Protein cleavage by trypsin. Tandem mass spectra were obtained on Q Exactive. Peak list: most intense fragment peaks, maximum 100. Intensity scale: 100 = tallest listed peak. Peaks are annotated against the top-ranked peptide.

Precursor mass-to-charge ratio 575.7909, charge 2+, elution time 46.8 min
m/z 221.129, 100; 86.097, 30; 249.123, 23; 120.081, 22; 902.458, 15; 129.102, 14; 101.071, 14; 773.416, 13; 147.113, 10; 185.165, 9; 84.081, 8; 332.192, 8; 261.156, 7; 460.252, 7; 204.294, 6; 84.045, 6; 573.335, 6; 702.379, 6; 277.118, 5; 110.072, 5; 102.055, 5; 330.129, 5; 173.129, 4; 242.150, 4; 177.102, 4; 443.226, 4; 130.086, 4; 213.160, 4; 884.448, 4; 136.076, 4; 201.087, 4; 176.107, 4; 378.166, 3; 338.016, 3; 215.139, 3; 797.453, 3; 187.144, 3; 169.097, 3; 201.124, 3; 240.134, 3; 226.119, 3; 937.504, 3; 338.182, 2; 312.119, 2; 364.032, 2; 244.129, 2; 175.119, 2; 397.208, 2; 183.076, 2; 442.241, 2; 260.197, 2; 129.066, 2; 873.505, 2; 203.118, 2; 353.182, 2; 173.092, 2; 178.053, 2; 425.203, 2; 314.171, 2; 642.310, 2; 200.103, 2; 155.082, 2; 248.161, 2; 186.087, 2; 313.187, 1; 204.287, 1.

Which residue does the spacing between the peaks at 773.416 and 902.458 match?
Gap: 129.042 | Match: glutamate (E) | Residue mass: 129.043

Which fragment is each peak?
| m/z | ion |
|---|---|
| 147.113 | y1 |
| 261.156 | y2 |
| 332.192 | y3 |
| 460.252 | y4 |
| 573.335 | y5 |
| 702.379 | y6 |
| 773.416 | y7 |
| 902.458 | y8 |
| 249.123 | b2 |
| 378.166 | b3 |
| 129.102 | y1-H2O |
| 130.086 | y1-NH3 |
| 244.129 | y2-NH3 |
| 442.241 | y4-H2O |
| 443.226 | y4-NH3 |
| 884.448 | y8-H2O |
| 221.129 | a2 |
| 173.092 | internal-EA-CO |
| 183.076 | internal-EA-H2O |
| 186.087 | internal-AN |
| 200.103 | internal-QA |
| 201.087 | internal-EA |
| 242.150 | internal-IQ |
| 277.118 | internal-FE |
| 312.119 | internal-EAE-H2O |
| 313.187 | internal-IQA |
| 314.171 | internal-AEI |
| 330.129 | internal-EAE |
| 84.045 | imm E-H2O |
| 84.081 | imm K-NH3 |
| 86.097 | imm L/I |
| 101.071 | imm Q |
| 102.055 | imm E |
| 120.081 | imm F |

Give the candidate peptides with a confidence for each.
TFEAEIQANK [0.99]

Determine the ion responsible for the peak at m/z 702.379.
m/z 702.379 is labelled y6, which refers to the last 6 residues (EIQANK), charge 1+.